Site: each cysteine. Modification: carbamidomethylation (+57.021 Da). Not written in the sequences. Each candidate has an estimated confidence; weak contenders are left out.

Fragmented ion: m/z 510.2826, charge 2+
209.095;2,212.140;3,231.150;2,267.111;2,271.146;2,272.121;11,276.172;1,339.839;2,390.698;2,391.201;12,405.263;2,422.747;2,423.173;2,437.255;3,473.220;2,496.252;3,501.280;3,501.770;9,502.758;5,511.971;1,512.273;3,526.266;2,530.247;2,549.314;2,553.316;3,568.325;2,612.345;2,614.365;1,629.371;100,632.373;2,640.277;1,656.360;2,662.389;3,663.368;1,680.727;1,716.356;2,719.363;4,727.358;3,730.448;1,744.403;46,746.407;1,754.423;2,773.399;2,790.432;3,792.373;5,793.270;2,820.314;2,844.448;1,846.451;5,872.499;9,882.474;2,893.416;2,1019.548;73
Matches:
* FKDPQTKR: strong
Modified residues: none; Molecular formula: C45H74N14O13; Share of listed intensity explained: 50%; Bonds covered: 3 of 7; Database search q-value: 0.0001; Species: Flavobacterium johnsoniae; Neutral mass: 1018.551 Da
Fragment ions:
mz,ion
276.172,b2
391.201,b3
501.280,prec-18^2
501.770,prec-17^2
612.345,y5-17
629.371,y5
744.403,y6
872.499,y7

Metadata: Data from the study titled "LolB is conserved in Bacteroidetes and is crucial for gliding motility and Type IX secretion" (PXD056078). Sample origin: Flavobacterium johnsoniae. The sample was digested using trypsin. Instrument of acquisition: timsTOF Pro.